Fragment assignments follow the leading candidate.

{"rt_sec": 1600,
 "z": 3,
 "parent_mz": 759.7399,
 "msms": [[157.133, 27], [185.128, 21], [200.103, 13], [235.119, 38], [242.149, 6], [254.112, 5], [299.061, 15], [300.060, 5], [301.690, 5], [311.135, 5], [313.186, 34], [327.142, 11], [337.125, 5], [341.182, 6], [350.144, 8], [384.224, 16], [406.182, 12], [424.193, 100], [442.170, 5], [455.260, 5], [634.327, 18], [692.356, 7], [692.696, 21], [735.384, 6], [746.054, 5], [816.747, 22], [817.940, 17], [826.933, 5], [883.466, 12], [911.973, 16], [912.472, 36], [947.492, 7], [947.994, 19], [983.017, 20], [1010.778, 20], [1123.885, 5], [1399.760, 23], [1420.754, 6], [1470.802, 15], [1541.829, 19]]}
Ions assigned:
* 327.14 = y3
* 424.19 = y4
* 634.33 = y6
* 735.38 = y7
* 1420.75 = y13
* 817.94 = y15++
* 883.47 = y16++
* 911.97 = y17++
* 947.49 = y18++
* 983.02 = y19++
* 185.13 = b2
* 313.19 = b3
* 384.22 = b4
* 455.26 = b5
* 406.18 = y4-H2O
* 157.13 = a2
* 200.10 = internal QA
* 235.12 = internal PH
* 242.15 = internal LQ
Candidate: ALQAAGMTITTIRDVTPIPHNG
Confidence: confident, 99%
Modified residues: none; Formula: C98H165N29O31S; Calculated mass: 2276.1947 Da; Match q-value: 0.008; Species: Caulobacter vibrioides; Order not fixed by the main ion series: A1-L2, T8-I9, T10-V15, P17-I18, H20-G22

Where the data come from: Origin (species): Caulobacter vibrioides NA1000. Recorded for this sample: strain: NA1000; material: cells; genotype: wild type; time: exponential phase; medium: PYE; extract: SCX fraction, IMAC phosphopeptide enrichment. The proteins were cleaved with trypsin. Spectra from Q Exactive, fragmentation method HCD.